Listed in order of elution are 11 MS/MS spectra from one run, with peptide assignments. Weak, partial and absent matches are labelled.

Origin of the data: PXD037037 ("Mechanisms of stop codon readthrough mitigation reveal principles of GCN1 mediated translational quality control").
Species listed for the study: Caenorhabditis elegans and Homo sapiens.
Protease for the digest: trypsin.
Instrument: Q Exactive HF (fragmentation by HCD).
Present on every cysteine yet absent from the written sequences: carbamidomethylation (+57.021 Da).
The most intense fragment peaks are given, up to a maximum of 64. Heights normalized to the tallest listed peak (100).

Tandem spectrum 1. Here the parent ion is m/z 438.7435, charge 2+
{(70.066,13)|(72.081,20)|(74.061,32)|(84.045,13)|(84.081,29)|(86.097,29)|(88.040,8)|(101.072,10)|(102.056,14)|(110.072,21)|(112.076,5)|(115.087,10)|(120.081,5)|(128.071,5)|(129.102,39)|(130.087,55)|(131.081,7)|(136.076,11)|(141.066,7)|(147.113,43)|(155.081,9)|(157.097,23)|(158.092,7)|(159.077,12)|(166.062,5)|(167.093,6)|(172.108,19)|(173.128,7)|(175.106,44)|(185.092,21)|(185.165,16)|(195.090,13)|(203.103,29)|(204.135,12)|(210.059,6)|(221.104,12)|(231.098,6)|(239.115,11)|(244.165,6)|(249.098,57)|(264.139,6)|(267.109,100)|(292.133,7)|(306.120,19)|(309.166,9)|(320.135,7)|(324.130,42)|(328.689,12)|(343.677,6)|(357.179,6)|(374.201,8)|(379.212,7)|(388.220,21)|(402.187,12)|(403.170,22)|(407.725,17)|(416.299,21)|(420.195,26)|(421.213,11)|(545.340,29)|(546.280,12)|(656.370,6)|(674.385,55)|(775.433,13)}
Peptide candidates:
#1 TTELREK [75%]
Peak labels: 74.061 [a1+], 84.045 [imm E-H2O], 84.081 [imm K-NH3], 86.097 [imm L/I], 102.056 [imm E], 129.102 [y1-H2O+], 130.087 [y1-NH3+], 147.113 [y1+], 175.106 [a2+], 185.092 [b2-H2O+], 203.103 [b2+], 328.689 [y5-H2O++], 357.179 [b6-NH3++], 379.212 [y6-H2O++], 388.220 [y6++], 545.340 [y4+], 656.370 [y5-H2O+], 674.385 [y5+], 775.433 [y6+]

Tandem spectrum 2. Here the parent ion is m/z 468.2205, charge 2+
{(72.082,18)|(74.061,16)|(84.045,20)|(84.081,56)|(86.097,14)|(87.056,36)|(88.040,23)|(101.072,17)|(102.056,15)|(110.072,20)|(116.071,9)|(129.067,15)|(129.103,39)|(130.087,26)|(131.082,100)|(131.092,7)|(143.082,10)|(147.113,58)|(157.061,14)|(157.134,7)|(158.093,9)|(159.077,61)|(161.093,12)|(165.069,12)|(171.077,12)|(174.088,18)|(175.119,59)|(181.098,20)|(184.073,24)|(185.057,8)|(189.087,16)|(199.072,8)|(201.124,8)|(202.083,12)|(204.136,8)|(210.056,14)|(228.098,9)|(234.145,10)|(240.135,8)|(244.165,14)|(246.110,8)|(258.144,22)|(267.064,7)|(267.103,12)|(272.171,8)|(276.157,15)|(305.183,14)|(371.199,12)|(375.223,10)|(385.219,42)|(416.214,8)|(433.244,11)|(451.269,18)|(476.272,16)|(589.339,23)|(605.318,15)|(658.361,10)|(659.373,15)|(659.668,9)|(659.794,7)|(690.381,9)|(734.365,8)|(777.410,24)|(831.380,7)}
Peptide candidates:
#1 NSEETVEK [95%]
Formula: C37H62N10O18 | Calculated monoisotopic mass: 934.4244 Da | Precursor error: +2.2 ppm | Bonds covered: 6 of 7 | Protein's organism: Caenorhabditis elegans
Peak labels: 72.082 [imm V], 74.061 [imm T], 84.045 [imm E-H2O], 84.081 [imm K-NH3], 87.056 [a1+], 102.056 [imm E], 129.103 [y1-H2O+], 130.087 [y1-NH3+], 147.113 [y1+], 174.088 [a2+], 184.073 [b2-H2O+], 185.057 [b2-NH3+], 202.083 [b2+], 258.144 [y2-H2O+], 276.157 [y2+], 375.223 [y3+], 476.272 [y4+], 605.318 [y5+], 734.365 [y6+]

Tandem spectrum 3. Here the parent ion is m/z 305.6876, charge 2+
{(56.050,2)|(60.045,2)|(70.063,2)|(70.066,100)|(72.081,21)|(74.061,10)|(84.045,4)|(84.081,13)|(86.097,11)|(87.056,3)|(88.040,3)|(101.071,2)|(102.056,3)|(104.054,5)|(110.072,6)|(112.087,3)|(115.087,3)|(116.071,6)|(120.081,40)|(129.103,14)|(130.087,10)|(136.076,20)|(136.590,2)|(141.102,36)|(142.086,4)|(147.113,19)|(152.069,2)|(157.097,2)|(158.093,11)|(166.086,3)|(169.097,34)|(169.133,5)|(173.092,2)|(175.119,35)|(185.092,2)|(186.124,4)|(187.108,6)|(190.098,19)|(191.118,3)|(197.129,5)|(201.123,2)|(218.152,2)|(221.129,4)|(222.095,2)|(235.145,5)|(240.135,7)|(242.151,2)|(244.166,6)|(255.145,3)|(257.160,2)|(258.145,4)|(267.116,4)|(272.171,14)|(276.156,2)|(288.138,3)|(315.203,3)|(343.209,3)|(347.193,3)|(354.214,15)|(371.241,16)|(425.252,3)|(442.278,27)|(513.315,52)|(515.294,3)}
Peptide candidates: unidentified

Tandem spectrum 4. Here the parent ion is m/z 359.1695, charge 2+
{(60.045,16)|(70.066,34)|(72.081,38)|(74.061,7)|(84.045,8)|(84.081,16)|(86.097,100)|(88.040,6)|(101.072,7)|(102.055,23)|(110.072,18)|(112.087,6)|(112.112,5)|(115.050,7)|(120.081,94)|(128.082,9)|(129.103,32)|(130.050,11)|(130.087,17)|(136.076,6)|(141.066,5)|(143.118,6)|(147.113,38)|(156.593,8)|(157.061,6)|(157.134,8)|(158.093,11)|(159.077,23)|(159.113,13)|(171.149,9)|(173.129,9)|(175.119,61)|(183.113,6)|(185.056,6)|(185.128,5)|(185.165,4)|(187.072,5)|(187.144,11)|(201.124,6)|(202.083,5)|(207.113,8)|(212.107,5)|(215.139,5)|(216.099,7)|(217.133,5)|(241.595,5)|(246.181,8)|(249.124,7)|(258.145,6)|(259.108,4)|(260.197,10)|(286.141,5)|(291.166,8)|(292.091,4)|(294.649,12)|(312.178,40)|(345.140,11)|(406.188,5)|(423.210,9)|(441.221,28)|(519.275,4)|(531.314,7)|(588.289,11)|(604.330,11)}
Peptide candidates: none found

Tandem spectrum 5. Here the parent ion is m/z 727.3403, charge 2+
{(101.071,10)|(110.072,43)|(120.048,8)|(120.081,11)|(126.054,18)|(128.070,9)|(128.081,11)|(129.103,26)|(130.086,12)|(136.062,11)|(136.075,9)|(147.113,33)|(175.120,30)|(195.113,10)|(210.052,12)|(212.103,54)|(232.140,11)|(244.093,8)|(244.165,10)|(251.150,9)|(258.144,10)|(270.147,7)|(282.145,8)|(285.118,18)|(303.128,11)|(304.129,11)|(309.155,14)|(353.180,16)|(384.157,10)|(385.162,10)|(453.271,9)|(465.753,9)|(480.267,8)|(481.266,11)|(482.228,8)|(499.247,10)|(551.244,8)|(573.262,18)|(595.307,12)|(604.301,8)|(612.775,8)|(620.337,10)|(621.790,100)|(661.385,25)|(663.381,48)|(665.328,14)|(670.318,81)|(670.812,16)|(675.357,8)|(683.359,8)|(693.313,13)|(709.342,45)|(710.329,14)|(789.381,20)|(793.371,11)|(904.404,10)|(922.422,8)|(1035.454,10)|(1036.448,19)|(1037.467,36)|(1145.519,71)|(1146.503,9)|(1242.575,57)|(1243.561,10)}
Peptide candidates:
#1 GGPPPGSDGGAGPSTSR [90%]
Formula: C58H92N20O24 | Calculated monoisotopic mass: 1452.6593 Da | Precursor error: +4.6 ppm | Bonds covered: 7 of 16 | Protein's organism: Caenorhabditis elegans
Peak labels: 175.120 [y1+], 212.103 [b3+], 309.155 [b4+], 551.244 [int PPPGSD], 573.262 [y13++], 604.301 [y6+], 612.775 [y14-H2O++], 621.790 [y14++], 670.318 [y15++], 789.381 [y9+], 904.404 [y10+], 1145.519 [y13+], 1242.575 [y14+]

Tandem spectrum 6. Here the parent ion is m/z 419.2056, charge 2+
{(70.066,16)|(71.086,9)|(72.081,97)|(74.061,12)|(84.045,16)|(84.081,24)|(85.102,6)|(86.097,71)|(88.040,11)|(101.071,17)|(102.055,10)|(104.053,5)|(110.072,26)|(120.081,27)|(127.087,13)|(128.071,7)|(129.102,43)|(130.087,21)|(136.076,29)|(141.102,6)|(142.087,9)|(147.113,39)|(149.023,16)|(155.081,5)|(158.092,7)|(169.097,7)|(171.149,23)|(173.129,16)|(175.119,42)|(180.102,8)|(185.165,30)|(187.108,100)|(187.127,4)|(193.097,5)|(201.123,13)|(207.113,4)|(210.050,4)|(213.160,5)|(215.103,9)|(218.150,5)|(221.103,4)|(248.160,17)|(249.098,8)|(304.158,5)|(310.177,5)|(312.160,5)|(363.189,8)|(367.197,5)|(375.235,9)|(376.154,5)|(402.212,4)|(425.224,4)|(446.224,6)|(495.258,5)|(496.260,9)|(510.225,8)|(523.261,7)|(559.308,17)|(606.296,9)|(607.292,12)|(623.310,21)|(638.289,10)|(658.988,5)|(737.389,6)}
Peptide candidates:
#1 DVLM[Oxidation]DTK [85%]
Formula: C34H60N8O14S | Calculated monoisotopic mass: 836.3950 Da | Precursor error: +2.0 ppm | Bonds covered: 5 of 6 | Protein's organism: Caenorhabditis elegans
Peak labels: 72.081 [imm V], 74.061 [imm T], 84.081 [imm K-NH3], 86.097 [imm L/I], 88.040 [a1+], 104.053 [imm M], 129.102 [y1-H2O+], 130.087 [y1-NH3+], 147.113 [y1+], 185.165 [int VL-CO], 187.108 [a2+], 213.160 [int VL], 215.103 [b2+], 248.160 [y2+], 310.177 [b3-H2O+], 312.160 [y5++], 363.189 [y3+], 376.154 [int LM[Oxidation]D], 446.224 [y4-CH4SO+], 510.225 [y4+], 559.308 [y5-CH4SO+], 623.310 [y5+]

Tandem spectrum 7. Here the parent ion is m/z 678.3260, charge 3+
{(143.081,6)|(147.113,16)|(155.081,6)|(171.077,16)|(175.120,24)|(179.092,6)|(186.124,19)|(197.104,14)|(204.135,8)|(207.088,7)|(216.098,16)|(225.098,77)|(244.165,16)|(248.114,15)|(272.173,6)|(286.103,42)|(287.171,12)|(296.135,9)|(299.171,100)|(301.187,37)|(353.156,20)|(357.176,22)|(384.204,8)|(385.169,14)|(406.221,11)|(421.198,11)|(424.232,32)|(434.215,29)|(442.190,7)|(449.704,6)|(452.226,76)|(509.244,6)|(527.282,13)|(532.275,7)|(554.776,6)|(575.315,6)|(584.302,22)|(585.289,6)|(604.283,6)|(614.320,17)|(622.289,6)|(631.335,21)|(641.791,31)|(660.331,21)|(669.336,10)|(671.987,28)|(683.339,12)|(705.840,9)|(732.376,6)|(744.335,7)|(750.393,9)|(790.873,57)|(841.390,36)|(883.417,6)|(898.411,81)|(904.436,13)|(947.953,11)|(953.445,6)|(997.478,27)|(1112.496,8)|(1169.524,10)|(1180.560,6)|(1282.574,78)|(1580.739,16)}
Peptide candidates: unidentified

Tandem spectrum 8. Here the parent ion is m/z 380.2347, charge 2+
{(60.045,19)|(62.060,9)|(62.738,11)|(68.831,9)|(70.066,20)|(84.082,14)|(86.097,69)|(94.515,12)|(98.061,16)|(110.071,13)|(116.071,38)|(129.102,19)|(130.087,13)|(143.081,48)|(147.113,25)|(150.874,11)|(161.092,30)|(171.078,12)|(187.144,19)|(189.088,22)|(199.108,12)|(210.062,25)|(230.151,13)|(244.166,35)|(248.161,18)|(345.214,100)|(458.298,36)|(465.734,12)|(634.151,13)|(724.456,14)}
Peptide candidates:
#1 STILPTK [85%]
#2 STLLPTK [5%]
Formula: C34H62N8O11 | Calculated monoisotopic mass: 758.4538 Da | Precursor error: +1.4 ppm | Bonds covered: 5 of 6
Peak labels, taking the likeliest candidate: 60.045 [a1+], 70.066 [imm P], 84.082 [imm K-NH3], 86.097 [imm L/I], 129.102 [y1-H2O+], 130.087 [y1-NH3+], 147.113 [y1+], 161.092 [a2+], 171.078 [b2-H2O+], 189.088 [b2+], 199.108 [int PT], 230.151 [y2-H2O+], 248.161 [y2+], 345.214 [y3+], 458.298 [y4+]

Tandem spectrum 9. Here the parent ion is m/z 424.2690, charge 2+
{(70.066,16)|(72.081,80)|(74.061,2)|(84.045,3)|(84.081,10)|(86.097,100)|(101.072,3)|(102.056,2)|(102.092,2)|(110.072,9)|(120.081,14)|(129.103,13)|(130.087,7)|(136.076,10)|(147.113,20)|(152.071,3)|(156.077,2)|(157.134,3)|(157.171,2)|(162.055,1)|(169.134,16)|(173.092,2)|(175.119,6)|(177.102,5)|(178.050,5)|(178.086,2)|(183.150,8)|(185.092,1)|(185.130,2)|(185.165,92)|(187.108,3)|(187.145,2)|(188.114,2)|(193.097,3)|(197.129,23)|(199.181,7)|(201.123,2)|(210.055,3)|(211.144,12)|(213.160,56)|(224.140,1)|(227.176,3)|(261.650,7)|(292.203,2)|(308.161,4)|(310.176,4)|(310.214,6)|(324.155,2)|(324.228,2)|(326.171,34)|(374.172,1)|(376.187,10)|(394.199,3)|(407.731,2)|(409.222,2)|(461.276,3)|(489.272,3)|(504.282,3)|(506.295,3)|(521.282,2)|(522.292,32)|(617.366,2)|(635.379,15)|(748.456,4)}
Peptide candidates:
#1 VLIDFLK [25%]
#2 VILDFLK [25%]
Peak labels, taking the likeliest candidate: 72.081 [imm V], 84.081 [imm K-NH3], 86.097 [imm L/I], 120.081 [imm F], 129.103 [y1-H2O+], 130.087 [y1-NH3+], 147.113 [y1+], 185.165 [a2+], 199.181 [int LI-CO], 213.160 [b2+], 227.176 [int LI], 261.650 [y4++], 376.187 [int IDF], 489.272 [int LIDF], 504.282 [y4-H2O+], 522.292 [y4+], 617.366 [y5-H2O+], 635.379 [y5+], 748.456 [y6+]

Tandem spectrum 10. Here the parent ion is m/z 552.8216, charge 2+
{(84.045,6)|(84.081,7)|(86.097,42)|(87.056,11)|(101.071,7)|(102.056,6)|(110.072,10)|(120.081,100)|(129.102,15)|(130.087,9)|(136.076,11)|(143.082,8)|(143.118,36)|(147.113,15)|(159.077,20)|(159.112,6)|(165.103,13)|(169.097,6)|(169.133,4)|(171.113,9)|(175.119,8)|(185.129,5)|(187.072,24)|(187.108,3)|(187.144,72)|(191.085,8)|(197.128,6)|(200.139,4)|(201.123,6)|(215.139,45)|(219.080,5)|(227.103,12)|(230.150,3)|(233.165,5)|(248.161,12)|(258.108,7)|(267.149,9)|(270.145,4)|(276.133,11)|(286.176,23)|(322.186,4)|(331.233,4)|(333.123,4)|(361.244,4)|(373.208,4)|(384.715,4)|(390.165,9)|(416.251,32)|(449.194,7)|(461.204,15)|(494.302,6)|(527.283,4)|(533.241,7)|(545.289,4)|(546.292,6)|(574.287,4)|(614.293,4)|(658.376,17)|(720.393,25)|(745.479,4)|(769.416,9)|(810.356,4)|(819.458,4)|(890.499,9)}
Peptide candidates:
#1 TLAVPEYALK [85%]
Formula: C52H85N11O15 | Calculated monoisotopic mass: 1103.6227 Da | Precursor error: +5.4 ppm | Bonds covered: 6 of 9 | Protein's organism: Caenorhabditis elegans
Peak labels: 84.045 [imm E-H2O], 84.081 [imm K-NH3], 86.097 [imm L/I], 102.056 [imm E], 129.102 [y1-H2O+], 130.087 [y1-NH3+], 136.076 [imm Y], 147.113 [y1+], 187.144 [a2+], 197.128 [b2-H2O+], 215.139 [b2+], 286.176 [b3+], 331.233 [y3+], 390.165 [int PEY], 461.204 [int PEYA], 494.302 [y4+], 574.287 [int PEYAL], 720.393 [y6+], 819.458 [y7+], 890.499 [y8+]

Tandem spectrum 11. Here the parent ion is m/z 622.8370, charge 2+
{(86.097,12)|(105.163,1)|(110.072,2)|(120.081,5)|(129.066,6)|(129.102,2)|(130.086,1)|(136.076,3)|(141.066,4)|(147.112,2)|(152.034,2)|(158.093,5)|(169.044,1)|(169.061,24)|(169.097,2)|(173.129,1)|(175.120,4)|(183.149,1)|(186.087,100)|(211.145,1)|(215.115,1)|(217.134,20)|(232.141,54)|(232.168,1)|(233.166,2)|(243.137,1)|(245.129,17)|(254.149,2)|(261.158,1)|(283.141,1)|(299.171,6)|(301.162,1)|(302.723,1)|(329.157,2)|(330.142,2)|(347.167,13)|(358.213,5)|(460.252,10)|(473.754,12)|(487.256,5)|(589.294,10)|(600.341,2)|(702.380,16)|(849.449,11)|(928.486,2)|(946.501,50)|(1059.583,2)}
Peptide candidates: no reliable match